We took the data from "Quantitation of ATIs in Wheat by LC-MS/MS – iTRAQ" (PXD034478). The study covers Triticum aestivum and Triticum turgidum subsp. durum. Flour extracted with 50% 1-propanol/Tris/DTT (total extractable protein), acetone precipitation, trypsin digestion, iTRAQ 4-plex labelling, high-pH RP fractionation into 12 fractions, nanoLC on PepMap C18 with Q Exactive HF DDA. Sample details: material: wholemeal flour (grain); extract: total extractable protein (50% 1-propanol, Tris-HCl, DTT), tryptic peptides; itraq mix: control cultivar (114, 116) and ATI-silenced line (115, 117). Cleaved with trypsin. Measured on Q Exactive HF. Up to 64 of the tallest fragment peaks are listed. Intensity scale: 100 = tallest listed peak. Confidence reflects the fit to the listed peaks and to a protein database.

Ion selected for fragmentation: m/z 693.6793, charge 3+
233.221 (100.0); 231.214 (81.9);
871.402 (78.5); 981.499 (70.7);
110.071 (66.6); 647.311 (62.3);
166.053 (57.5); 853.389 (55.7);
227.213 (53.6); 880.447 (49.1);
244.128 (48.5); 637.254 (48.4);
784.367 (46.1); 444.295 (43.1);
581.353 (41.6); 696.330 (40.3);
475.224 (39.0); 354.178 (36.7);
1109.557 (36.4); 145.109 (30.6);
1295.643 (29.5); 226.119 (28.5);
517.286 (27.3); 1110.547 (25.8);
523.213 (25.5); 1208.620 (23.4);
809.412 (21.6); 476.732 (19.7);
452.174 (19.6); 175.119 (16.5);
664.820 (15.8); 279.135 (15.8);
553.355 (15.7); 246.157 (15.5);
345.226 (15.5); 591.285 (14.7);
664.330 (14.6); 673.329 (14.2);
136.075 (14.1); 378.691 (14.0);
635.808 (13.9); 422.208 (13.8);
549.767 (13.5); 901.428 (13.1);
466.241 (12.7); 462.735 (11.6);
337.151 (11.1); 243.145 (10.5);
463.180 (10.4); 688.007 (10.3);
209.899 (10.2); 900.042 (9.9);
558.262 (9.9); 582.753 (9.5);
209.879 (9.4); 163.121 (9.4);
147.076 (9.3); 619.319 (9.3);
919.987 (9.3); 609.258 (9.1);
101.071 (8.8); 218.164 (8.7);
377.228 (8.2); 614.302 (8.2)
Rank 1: (itraq4)-AGSDTAHSVQTAITEAGYR - 99%
Formula: C84[13C]3H139N26[15N]O32 | Share of listed intensity explained: 46% | Cleavages seen: 11 of 18 | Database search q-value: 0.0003 | Order not shown by the fragments: A1-D4, T5-A6, T14-E15, A16-Y18
Explained peaks:
m/z 175.119: y1 +R
m/z 466.241: y4 +AGY
m/z 696.330: y6 +TE
m/z 809.412: y7 +I
m/z 880.447: y8 +A
m/z 981.499: y9 +T
m/z 1109.557: y10 +Q
m/z 1208.620: y11 +V
m/z 1295.643: y12 +S
m/z 475.224: b4
m/z 647.311: b6 +TA
m/z 784.367: b7 +H
m/z 871.402: b8 +S
m/z 549.767: b10^2 +VQ
m/z 635.808: b12^2 +TA
m/z 558.262: b5-H2O
m/z 853.389: b8-H2O
m/z 476.732: b9-H2O^2
m/z 591.285: b11-H2O^2
m/z 619.319: a6
m/z 688.007: p-NH3^3
m/z 101.071: Q immonium
m/z 110.071: H immonium
m/z 136.075: Y immonium
m/z 145.109: tag ion